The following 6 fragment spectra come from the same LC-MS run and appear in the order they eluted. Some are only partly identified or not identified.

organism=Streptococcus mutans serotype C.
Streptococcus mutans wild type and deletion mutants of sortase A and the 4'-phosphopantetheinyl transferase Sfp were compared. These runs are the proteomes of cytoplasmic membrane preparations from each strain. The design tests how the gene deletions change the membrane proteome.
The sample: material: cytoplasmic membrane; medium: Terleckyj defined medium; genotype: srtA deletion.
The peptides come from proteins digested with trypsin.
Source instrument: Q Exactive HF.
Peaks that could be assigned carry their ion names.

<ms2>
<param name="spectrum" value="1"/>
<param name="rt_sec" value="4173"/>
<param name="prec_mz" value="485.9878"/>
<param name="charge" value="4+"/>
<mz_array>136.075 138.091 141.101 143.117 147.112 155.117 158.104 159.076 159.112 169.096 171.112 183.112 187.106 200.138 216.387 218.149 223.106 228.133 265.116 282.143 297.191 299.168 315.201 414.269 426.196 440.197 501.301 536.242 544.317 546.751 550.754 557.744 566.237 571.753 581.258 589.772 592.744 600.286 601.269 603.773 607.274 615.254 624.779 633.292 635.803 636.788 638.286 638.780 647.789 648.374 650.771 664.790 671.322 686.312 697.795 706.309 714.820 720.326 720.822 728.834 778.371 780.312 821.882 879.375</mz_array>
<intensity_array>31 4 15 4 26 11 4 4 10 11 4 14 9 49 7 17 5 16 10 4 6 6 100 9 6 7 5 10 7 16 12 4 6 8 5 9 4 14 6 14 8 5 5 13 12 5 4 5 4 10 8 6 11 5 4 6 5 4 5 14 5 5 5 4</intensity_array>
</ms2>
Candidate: unknown

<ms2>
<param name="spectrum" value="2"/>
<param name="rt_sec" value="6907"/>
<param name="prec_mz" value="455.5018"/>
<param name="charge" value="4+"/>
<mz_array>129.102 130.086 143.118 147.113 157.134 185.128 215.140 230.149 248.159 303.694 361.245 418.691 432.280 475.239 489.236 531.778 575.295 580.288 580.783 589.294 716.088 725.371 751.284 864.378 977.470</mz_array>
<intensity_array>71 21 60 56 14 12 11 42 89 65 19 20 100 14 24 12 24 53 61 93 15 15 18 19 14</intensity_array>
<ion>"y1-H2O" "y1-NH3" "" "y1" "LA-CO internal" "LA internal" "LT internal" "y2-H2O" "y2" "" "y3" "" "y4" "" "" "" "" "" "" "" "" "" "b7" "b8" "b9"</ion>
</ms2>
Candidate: AGIEVENIIISPLALTK plus a calcium ion in place of two protons (+37.947 Da), site not determined - 0.40; or anything else - 0.60

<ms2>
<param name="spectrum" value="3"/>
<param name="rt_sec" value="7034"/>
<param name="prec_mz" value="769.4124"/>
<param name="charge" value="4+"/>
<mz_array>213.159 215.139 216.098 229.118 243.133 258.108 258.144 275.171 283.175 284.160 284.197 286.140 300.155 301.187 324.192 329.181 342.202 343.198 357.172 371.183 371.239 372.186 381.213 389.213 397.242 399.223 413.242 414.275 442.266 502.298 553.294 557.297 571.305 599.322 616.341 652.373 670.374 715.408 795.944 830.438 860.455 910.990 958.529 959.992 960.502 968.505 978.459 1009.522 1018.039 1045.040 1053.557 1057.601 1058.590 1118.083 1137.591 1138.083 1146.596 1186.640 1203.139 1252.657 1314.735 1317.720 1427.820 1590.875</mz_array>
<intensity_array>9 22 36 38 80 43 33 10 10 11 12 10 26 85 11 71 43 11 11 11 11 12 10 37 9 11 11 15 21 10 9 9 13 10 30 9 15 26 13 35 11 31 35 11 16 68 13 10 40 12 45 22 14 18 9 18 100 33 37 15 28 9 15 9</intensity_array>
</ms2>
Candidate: none found

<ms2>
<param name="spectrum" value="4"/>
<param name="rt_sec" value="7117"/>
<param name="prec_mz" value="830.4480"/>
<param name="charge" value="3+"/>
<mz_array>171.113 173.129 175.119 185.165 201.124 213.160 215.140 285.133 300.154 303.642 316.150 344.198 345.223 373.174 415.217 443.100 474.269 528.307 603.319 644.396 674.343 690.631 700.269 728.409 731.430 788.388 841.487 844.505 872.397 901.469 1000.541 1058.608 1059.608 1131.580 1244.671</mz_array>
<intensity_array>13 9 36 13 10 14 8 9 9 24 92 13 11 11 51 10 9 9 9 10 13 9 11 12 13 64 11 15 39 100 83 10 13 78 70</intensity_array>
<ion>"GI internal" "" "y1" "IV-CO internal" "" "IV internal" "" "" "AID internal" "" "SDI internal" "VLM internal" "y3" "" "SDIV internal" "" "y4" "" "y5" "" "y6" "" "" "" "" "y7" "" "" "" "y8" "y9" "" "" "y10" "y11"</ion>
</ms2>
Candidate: AM(ox)RAIDRSDIVLMVLNAEEGIR selected as M+1 - 0.90
PTMs: oxidation on M2 | Calculated mass: 2487.2938 Da

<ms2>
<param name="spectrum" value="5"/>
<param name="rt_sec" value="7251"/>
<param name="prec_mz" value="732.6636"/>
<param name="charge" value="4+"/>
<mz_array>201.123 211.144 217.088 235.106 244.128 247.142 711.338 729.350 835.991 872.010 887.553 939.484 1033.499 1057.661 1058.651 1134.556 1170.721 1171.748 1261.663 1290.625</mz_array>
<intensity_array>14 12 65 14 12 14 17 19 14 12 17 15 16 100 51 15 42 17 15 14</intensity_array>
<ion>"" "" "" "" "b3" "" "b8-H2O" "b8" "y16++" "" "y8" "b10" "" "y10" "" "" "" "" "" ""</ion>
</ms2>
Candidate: AATAQGQTPIFVASDGQLLGLITIADKVK selected as M+1 - 0.60; or anything else - 0.40

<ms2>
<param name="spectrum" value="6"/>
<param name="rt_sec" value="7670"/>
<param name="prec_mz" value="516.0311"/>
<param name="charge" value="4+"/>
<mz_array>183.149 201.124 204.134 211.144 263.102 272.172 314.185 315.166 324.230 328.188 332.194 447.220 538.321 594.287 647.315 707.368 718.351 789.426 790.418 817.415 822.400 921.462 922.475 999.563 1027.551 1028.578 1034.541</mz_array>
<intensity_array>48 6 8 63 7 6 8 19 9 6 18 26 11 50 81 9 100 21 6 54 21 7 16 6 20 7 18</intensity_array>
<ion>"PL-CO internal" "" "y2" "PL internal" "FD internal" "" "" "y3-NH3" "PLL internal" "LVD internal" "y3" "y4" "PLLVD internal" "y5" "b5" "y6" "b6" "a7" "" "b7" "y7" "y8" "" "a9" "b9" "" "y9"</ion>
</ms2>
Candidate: VRD(me)FDAVPLLVDIFDQGK - 0.35; or VRDFD(me)AVPLLVDIFDQGK - 0.35; or VR(me)DFDAVPLLVDIFDQGK - 0.15
Same sequence; the site is what is uncertain.